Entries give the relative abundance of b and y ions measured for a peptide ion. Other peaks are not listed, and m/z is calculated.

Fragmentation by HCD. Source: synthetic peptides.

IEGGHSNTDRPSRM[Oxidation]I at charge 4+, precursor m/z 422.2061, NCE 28
518.907|100 <b14+++>
481.897|64 <y13+++>
524.911|50 <y14+++>
596.791|22 <y10++>
443.882|14 <y11+++>
388.216|7 <y6++>
243.134|6 <b2>
553.275|6 <y9++>
462.890|5 <y12+++>
619.323|3 <y5>
496.253|2 <y8++>
665.320|2 <y11++>
247.622|1 <b5++>
693.831|1 <y12++>
722.341|1 <y13++>
522.270|1 <y4>
310.165|1 <y5++>
445.729|1 <y7++>

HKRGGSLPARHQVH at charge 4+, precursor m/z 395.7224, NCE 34
156.077|100 <y1>
354.209|17 <b10+++>
530.810|13 <b10++>
599.339|11 <b11++>
422.730|11 <y7++>
663.369|9 <b12++>
368.714|8 <b7++>
442.581|7 <b12+++>
240.146|6 <b4++>
255.145|6 <y2>
481.608|5 <y13+++>
399.895|4 <b11+++>
479.284|4 <b4>
282.156|4 <y7+++>
520.263|2 <y4>
374.204|2 <y6++>
452.759|1 <b9++>

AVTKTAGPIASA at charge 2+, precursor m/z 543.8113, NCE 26
177.087|100 <y2>
910.536|71 <b10>
839.499|68 <b9>
363.711|48 <b8++>
916.510|47 <y10>
629.362|46 <b7>
171.113|39 <b2>
420.253|36 <b9++>
248.124|31 <y3>
455.771|28 <b10++>
572.340|16 <b6>
499.287|14 <b11++>
515.282|11 <y6>
815.462|7 <y9>
272.160|7 <b3>
458.261|7 <y5>
501.303|6 <b5>
726.414|5 <b8>
458.759|4 <y10++>
687.367|4 <y8>
400.255|3 <b4>
586.320|3 <y7>
508.293|1 <y11++>

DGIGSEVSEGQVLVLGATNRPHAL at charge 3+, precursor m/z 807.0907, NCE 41
936.501|100 <y9>
1049.585|71 <y10>
1148.653|50 <y11>
1261.738|30 <y12>
437.251|23 <y4>
286.140|19 <b3>
879.480|18 <y8>
808.442|14 <y7>
173.056|13 <b2>
707.395|12 <y6>
132.102|11 <y1>
343.161|9 <b4>
340.198|8 <y3>
593.352|7 <y5>
658.304|6 <b7>
1360.806|6 <y13>
468.754|5 <y9++>

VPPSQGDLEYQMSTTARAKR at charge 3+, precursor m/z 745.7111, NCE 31
1020.002|100 <y18++>
197.128|18 <b2>
175.119|13 <y1>
777.906|12 <y13++>
863.931|12 <y15++>
971.476|11 <y17++>
927.960|7 <y16++>
656.843|5 <y11++>
1068.529|3 <y19++>
721.364|2 <y12++>
835.420|2 <y14++>
509.272|1 <b5>
374.251|1 <y3>
294.181|1 <b3>

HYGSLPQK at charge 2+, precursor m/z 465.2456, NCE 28
792.425|100 <y7>
558.267|83 <b5>
372.224|73 <y3>
147.113|69 <y1>
629.362|69 <y6>
301.130|50 <b2>
783.378|28 <b7>
275.171|10 <y2>
655.320|10 <b6>
445.183|9 <b4>
328.164|7 <b6++>
358.151|7 <b3>
572.340|6 <y5>
485.308|4 <y4>

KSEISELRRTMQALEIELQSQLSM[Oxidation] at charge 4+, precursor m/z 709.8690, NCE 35
253.085|100 <y2>
166.053|83 <y1>
1008.033|60 <b17++>
672.358|49 <b17+++>
1064.575|27 <b18++>
886.970|22 <b15++>
710.053|15 <b18+++>
366.169|15 <y3>
943.512|14 <b16++>
943.521|14 <b8>
629.344|12 <b16+++>
591.649|12 <b15+++>
752.739|11 <b19+++>
1128.604|10 <b19++>
1236.150|6 <b21++>
781.749|6 <b20+++>
1172.120|4 <b20++>
822.448|3 <b14++>
666.359|3 <b11++>
787.420|3 <b7>
862.130|3 <b22+++>
581.260|2 <y5>
824.436|2 <b21+++>
548.635|2 <b14+++>
494.228|2 <y4>
674.336|1 <b6>
216.134|1 <b2>
550.315|1 <b9++>
730.388|1 <b12++>

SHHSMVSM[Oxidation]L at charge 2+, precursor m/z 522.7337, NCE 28
457.186|100 <b8++>
679.298|96 <b6>
225.098|57 <b2>
279.137|55 <y2>
913.365|50 <b8>
366.169|47 <y3>
132.102|43 <y1>
580.230|43 <b5>
383.669|39 <b7++>
766.330|36 <b7>
362.157|33 <b3>
340.153|26 <b6++>
449.189|22 <b4>
820.369|9 <y7>
465.238|7 <y4>
290.618|4 <b5++>

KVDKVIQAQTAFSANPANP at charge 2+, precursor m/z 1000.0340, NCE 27
942.502|100 <b18++>
398.203|44 <y4>
885.481|32 <b17++>
801.436|28 <b15++>
1601.865|27 <b15>
683.445|15 <b6>
1329.753|12 <b12>
1182.684|12 <b11>
230.114|11 <y2>
1010.599|11 <b9>
882.541|10 <b8>
849.962|9 <b16++>
811.504|9 <b7>
512.246|8 <y5>
1487.822|8 <b14>
1111.647|7 <b10>
570.361|5 <b5>
744.414|5 <b14++>
343.198|4 <b3>
1416.785|4 <b13>
471.293|4 <b4>
301.151|3 <y3>
670.315|3 <y7>
1769.954|2 <b17>
888.421|2 <y9>
708.896|2 <b13++>
817.384|2 <y8>
116.071|2 <y1>

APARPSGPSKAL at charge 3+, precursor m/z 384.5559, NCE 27
492.285|100 <y10++>
540.812|90 <y11++>
475.264|51 <b10++>
203.139|14 <y2>
132.102|13 <y1>
493.288|10 <b5>
169.097|10 <b2>
456.767|7 <y9++>
258.163|7 <y5++>
331.234|4 <y3>
515.319|4 <y5>
756.425|4 <y8>
637.342|4 <b7>
510.783|3 <b11++>
572.340|3 <y6>
821.426|2 <b9>
378.716|2 <y8++>
659.372|2 <y7>
396.235|1 <b4>
580.320|1 <b6>
319.174|1 <b7++>
286.674|1 <y6++>
198.621|1 <b4++>
983.563|1 <y10>
290.664|1 <b6++>

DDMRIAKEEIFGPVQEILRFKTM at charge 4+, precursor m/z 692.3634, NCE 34
783.429|100 <y13++>
709.895|96 <y12++>
702.324|66 <b6>
150.058|63 <y1>
681.384|57 <y11++>
703.343|52 <b12++>
544.756|48 <b9++>
251.106|47 <y2>
601.298|35 <b10++>
908.539|33 <y7>
1037.581|32 <y8>
795.455|31 <y6>
830.419|26 <b7>
682.370|25 <y5>
839.449|23 <b21+++>
480.234|22 <b8++>
801.403|21 <b14++>
1165.640|21 <y9>
839.971|17 <y14++>
583.324|16 <y9++>
1088.504|15 <b9>
904.492|14 <y15++>
454.592|13 <y11+++>
518.203|12 <b4>
631.287|11 <b5>
526.269|11 <y4>
959.461|10 <b8>
454.773|9 <y7++>
231.061|7 <b2>
379.201|7 <y3>
1405.678|7 <b12>

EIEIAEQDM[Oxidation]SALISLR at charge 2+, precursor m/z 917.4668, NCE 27
375.235|100 <y3>
1349.673|79 <y12>
372.177|77 <b3>
1278.636|62 <y11>
1149.593|48 <y10>
1021.535|40 <y9>
488.319|33 <y4>
243.134|30 <b2>
601.403|22 <y5>
485.261|20 <b4>
759.472|18 <y7>
1462.757|16 <y13>
906.508|16 <y8>
556.298|15 <b5>
175.119|12 <y1>
731.882|12 <y13++>
672.440|11 <y6>
288.203|11 <y2>
685.340|8 <b6>
675.340|6 <y12++>
1346.614|6 <b12>
1591.800|5 <y14>
796.403|5 <y14++>
1233.530|4 <b11>
813.399|4 <b7>
639.822|4 <y11++>
575.300|4 <y10++>
511.271|3 <y9++>
928.426|3 <b8>
1075.461|3 <b9>
1459.698|3 <b13>
1162.493|2 <b10>
1704.884|1 <y15>
1546.730|1 <b14>